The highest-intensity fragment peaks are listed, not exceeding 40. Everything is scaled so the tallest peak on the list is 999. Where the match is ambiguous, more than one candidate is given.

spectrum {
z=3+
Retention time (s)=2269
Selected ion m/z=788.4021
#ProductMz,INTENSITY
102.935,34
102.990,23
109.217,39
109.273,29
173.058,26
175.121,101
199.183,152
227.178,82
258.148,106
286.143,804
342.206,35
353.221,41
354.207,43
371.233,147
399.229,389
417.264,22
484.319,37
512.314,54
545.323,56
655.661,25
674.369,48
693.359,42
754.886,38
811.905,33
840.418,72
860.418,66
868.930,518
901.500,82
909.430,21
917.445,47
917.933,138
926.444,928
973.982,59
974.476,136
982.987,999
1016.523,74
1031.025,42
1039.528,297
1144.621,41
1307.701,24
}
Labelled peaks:
  175.121 y1+ +R
  417.264 y3+ +NK
  545.323 y4+ +Q
  674.369 y5+ +E
  901.500 y7+ +NL
  1016.523 y8+ +D
  1144.621 y9+ +K
  754.886 y12++ +SNY
  811.905 y13++ +N
  840.418 y14++ +G
  868.930 y15++ +G
  926.444 y16++ +D
  982.987 y17++ +I
  1039.528 y18++ +I
  693.359 y18+++
  173.058 b2+ +GD
  286.143 b3+ +I
  399.229 b4+ +I
  512.314 b5+ +I
  860.418 y15-NH3++
  917.445 y16-H2O++
  917.933 y16-NH3++
  973.982 y17-H2O++
  974.476 y17-NH3++
  1031.025 y18-NH3++
  258.148 a3+
  371.233 a4+
  484.319 a5+
  199.183 internal-II-CO
  227.178 internal-II
  342.206 internal-DII
Shortlist:
1. GDIIIDGGNSNYKDNLEQNKR 0.99
Formula: C98H159N31O37 | Monoisotopic mass: 2362.1513 Da | Backbone bonds with an ion: 15 of 20 | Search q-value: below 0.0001 | Protein: Decarboxylating 6-phosphogluconate dehydrogenase (gnd, A0AB35G114) | Location: 89-109 | Measured neutral mass: 2362.184 Da

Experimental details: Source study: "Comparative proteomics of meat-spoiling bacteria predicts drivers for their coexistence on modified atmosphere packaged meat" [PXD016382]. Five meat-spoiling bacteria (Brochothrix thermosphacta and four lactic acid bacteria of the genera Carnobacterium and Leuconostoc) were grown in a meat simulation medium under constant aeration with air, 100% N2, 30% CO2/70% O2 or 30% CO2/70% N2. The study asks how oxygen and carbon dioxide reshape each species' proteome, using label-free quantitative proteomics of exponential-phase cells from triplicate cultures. Experimental condition: material: bacterial cells; medium: meat simulation medium; time: exponential growth phase. Protease: trypsin. Run on Q Exactive HF-X, fragmented with HCD.